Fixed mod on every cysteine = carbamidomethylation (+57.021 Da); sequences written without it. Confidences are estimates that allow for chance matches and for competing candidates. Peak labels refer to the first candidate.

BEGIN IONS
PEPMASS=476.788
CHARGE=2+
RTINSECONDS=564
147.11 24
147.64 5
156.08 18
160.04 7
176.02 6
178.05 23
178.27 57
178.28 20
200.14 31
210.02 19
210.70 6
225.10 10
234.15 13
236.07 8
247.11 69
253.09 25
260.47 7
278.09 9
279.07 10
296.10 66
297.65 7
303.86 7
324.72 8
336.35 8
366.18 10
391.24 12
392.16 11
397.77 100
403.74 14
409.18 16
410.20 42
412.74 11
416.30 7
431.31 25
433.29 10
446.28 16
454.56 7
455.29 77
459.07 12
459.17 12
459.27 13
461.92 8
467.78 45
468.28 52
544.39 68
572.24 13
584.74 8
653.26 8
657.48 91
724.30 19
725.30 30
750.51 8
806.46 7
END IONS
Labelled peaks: 397.77 y6++; 657.48 y5; 544.39 y4; 296.10 b2; 468.28 p-NH3++; 467.78 p-H2O++; 431.31 y3; 147.11 y1; 409.18 b3; 403.74 b6++; 278.09 b2-H2O; 806.46 b6
Hits:
1) (carb)-DHLIRKK 75%

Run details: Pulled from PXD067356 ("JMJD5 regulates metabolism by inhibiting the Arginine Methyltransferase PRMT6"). Organisms in this study: Homo sapiens and Mus musculus. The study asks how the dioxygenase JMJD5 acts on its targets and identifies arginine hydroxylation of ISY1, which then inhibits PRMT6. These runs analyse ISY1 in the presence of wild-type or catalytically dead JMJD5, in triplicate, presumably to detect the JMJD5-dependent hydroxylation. The sample: genotype: JMJD5 wild type. Enzyme: trypsin. Spectra were acquired by HCD fragmentation; the instrument was Orbitrap Fusion Lumos.